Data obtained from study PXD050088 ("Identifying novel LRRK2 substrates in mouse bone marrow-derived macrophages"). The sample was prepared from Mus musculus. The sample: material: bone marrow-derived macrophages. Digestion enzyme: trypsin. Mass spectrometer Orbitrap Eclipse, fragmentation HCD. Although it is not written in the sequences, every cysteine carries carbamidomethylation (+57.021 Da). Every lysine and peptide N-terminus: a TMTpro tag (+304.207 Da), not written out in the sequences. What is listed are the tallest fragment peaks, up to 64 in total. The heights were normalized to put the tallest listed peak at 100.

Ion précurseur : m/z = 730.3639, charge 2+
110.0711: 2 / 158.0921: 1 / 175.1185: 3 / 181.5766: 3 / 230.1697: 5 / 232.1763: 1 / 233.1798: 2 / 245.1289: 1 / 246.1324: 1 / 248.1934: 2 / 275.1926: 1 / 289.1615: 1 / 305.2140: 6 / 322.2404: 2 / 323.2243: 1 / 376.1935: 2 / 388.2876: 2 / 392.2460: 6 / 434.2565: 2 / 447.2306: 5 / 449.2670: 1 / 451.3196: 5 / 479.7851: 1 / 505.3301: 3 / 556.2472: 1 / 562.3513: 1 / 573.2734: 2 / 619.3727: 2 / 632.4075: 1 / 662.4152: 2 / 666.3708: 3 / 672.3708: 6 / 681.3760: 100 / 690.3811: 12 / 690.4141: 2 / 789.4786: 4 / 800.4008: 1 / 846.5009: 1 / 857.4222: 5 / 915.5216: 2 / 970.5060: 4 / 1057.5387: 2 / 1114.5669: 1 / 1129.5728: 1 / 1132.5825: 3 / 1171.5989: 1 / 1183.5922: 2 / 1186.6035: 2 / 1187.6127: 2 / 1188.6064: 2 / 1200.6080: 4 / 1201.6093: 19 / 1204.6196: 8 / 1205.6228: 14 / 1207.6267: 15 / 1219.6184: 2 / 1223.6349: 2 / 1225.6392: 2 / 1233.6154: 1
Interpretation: SLGGAVGS[Phospho]ASGGR (prob. 99%)
Modifications: phosphorylation on S8; Formula: C50[13C]7H100N17[15N]2O23P; Error: -1.4 ppm; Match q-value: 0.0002; Source protein: E3 ubiquitin-protein ligase ZNRF2 (Znrf2, Q71FD5); Residues: 75-87; Taxon: Mus musculus
Interpreted peaks:
  681.38 precursor-H3PO4 2+
  305.21 whole tag
  392.25 b1
  447.23 y5
  857.42 y11-H3PO4
  789.48 b6
  970.51 y12-H3PO4
  175.12 y1
  505.33 b2
  690.41 b5
  573.27 y7-H3PO4
  915.52 b8-H3PO4
  376.19 y4
  662.42 a5
  619.37 b4
  800.40 y10-H3PO4
  562.35 b3
  846.50 b7
  158.09 y1-NH3
  289.16 y3